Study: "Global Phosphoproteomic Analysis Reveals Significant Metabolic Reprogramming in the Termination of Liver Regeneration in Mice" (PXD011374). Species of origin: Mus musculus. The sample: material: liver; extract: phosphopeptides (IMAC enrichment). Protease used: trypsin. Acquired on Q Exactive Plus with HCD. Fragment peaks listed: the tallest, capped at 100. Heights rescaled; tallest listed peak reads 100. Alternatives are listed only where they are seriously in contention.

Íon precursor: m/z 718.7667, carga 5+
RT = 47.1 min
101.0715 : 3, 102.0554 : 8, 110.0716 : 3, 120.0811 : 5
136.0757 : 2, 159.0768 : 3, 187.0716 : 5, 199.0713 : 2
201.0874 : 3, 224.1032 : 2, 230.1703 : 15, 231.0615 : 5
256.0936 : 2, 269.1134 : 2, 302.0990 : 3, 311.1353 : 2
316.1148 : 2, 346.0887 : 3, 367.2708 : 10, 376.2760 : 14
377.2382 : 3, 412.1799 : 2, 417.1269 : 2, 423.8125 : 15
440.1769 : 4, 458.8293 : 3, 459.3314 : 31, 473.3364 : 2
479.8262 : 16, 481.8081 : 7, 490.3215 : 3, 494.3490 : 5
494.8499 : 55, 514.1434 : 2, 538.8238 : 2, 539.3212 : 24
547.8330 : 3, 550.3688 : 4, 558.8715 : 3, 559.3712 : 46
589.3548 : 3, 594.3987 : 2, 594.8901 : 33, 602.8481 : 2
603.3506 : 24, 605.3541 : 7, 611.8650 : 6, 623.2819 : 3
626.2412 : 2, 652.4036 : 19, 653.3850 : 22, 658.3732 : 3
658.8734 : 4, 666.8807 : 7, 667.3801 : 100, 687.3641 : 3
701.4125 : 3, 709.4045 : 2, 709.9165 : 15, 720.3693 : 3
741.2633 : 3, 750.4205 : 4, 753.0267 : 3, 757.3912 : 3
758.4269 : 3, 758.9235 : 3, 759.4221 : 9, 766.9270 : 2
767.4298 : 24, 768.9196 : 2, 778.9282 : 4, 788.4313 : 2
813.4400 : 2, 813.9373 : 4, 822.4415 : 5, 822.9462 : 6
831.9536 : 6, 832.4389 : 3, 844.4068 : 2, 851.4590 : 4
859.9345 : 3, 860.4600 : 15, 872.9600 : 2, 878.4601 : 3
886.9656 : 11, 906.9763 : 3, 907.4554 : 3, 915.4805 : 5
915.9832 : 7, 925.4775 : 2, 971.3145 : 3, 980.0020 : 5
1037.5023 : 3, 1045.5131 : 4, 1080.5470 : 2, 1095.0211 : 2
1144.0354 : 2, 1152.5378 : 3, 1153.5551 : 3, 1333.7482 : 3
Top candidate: [TMT6plex]-FIDK[TMT6plex]DQQPS[Phospho]GSEGEDDDAEAALK[TMT6plex]K[TMT6plex], probability 0.70; or [TMT6plex]-FIDK[TMT6plex]DQQPSGS[Phospho]EGEDDDAEAALK[TMT6plex]K[TMT6plex], probability 0.25
These differ only in where the modification sits.
Neutral mass: 3588.797 Da
Fragment ions under the best match:
| m/z | ion |
|---|---|
| 376.2760 | y1 |
| 367.2708 | y2++ |
| 423.8125 | y3++ |
| 459.3314 | y4++ |
| 494.8499 | y5++ |
| 559.3712 | y6++ |
| 594.8901 | y7++ |
| 652.4036 | y8++ |
| 709.9165 | y9++ |
| 767.4298 | y10++ |
| 831.9536 | y11++ |
| 860.4600 | y12++ |
| 753.0267 | y17+++ |
| 377.2382 | b1 |
| 490.3215 | b2 |
| 605.3541 | b3 |
| 481.8081 | b4++ |
| 539.3212 | b5++ |
| 603.3506 | b6++ |
| 1333.7482 | b7 |
| 667.3801 | b7++ |
| 550.3688 | y6-H2O++ |
| 758.4269 | y10-H2O++ |
| 758.9235 | y10-NH3++ |
| 822.9462 | y11-H2O++ |
| 851.4590 | y12-H2O++ |
| 915.9832 | y13-H2O++ |
| 658.3732 | b7-H2O++ |
| 658.8734 | b7-NH3++ |
| 750.4205 | b9-H3PO4++ |
| 778.9282 | b10-H3PO4++ |
| 822.4415 | b11-H3PO4++ |
| 886.9656 | b12-H3PO4++ |
| 915.4805 | b13-H3PO4++ |
| 980.0020 | b14-H3PO4++ |
| 1037.5023 | b15-H3PO4++ |
| 1095.0211 | b16-H3PO4++ |
| 1152.5378 | b17-H3PO4++ |
| 159.0768 | internal EG-CO |
| 187.0716 | internal EG |
| 201.0874 | internal AE |
| 231.0615 | internal DD |
| 302.0990 | internal GED |
| 316.1148 | internal EGE |
| 346.0887 | internal DDD |
| 417.1269 | internal GEDD |
| 101.0715 | Q immonium |
| 102.0554 | E immonium |
| 120.0811 | F immonium |
| 230.1703 | cleaved tag |